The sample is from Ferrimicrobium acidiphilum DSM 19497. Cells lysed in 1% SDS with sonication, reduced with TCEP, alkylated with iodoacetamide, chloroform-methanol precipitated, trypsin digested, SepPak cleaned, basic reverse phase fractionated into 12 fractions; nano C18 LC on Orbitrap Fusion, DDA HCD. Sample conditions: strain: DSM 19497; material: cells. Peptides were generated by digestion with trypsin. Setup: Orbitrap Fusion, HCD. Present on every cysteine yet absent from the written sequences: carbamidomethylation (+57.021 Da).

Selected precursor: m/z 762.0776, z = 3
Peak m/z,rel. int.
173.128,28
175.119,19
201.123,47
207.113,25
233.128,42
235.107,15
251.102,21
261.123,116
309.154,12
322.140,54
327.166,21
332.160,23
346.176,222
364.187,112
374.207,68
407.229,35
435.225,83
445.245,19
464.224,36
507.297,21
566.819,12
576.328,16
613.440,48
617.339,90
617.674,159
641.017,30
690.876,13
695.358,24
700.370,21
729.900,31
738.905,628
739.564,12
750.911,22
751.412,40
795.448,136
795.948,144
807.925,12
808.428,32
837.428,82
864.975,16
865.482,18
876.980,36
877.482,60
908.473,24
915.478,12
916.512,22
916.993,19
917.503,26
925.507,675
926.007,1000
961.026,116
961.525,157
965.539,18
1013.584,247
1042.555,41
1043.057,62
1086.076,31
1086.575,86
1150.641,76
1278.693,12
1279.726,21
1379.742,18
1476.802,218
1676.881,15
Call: ISYAPYIPTQHPGMDLVIIR
Match confidence: 0.99
Mods: none
Elemental formula: C106H166N26O28S
Error: +1.1 ppm
Share of listed intensity explained: 87%
Bond coverage: 13 of 19
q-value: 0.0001
Source protein: Isocitrate dehydrogenase [NADP] (icd1, A0A0D8FWG7)
Cleavage: one end was not made by the enzyme
Residues the ladder does not order: P12-D15, L16-I19
Peak identities: 926.007 is y16^2 13C, 925.507 is y16^2, 738.905 is y13^2, 1013.584 is y9, 346.176 is b3-H2O, 1476.802 is y13, 961.525 is y17^2 13C, 795.948 is y14^2 13C, 795.448 is y14^2, 261.123 is int(PY), 961.026 is y17^2, 364.187 is b3, 435.225 is b4, 1150.641 is y10, 374.207 is int(PYI), 1043.057 is y18^2 13C, 877.482 is y15^2 13C, 322.140 is int(SYA), 613.440 is y5, 201.123 is b2, 233.128 is int(PY-CO), 1042.555 is y18^2, 464.224 is int(PTQH), 876.980 is y15^2, 407.229 is a4, 808.428 is b7, 1086.076 is y19^2, 729.900 is y13-H2O^2, 641.017 is y17^3, 173.128 is a2, 207.113 is int(YA-CO), 332.160 is int(YAP), 507.297 is y9^2, 251.102 is int(SY), 327.166 is int(PTQ), 700.370 is int(PYIPTQ), 175.119 is y1, 916.993 is y16-NH3^2, 445.245 is int(APYI), 1379.742 is y12, 235.107 is int(YA), 309.154 is int(PTQ-H2O), 1278.693 is y11, 566.819 is y10-H2O^2